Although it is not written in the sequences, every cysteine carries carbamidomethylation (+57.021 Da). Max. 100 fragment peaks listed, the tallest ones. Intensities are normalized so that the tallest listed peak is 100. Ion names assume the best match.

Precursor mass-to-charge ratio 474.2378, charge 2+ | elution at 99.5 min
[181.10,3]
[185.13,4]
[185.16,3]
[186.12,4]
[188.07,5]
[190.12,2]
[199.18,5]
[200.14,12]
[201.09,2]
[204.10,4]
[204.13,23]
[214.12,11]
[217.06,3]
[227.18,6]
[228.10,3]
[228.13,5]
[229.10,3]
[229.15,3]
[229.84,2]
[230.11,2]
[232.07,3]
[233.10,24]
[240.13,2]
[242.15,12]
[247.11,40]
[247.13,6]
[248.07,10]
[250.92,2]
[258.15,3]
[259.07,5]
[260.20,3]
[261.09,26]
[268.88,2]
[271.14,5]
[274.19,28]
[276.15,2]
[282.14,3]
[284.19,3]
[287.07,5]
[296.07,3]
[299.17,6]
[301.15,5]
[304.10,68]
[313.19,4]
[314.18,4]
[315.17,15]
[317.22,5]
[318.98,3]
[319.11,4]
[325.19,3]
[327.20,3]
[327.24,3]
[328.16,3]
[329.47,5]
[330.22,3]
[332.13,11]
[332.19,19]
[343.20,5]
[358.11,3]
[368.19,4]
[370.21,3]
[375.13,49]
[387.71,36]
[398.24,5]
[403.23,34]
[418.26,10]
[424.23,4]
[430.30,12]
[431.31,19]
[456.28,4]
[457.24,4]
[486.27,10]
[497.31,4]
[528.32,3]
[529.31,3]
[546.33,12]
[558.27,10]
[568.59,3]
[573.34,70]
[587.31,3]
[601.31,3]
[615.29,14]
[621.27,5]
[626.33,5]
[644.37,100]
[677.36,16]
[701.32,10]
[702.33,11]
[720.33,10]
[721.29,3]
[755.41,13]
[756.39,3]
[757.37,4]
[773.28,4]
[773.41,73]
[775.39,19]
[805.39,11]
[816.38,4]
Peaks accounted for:
  204.13 y_2 +GK
  332.19 y_3 +Q
  403.23 y_4 +A
  573.34 y_6 +VA
  644.37 y_7 +A
  773.41 y_8 +E
  304.10 b_2 +(+43.01)-ME
  375.13 b_3 +A
  186.12 y_2-H2O
  314.18 y_3-H2O
  315.17 y_3-NH3
  457.24 y_5-NH3
  755.41 y_8-H2O
  756.39 y_8-NH3
  201.09 int(EA)
  242.15 int(AVA)
  271.14 int(AAQ)
  313.19 int(AVAA)
  328.16 int(AAQG)
  370.21 int(VAAQ)
Top hit: (+43.01)-MEAVAAQGK
Est. probability: 99%
Elemental formula: C38H66N12O14S
Calculated monoisotopic mass: 946.4542 Da
Precursor mass error: +7.2 ppm
Matched intensity: 47%
Precursor neutral mass: 946.461 Da

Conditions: Derived from Homo sapiens. Fragmentation was done with HCD.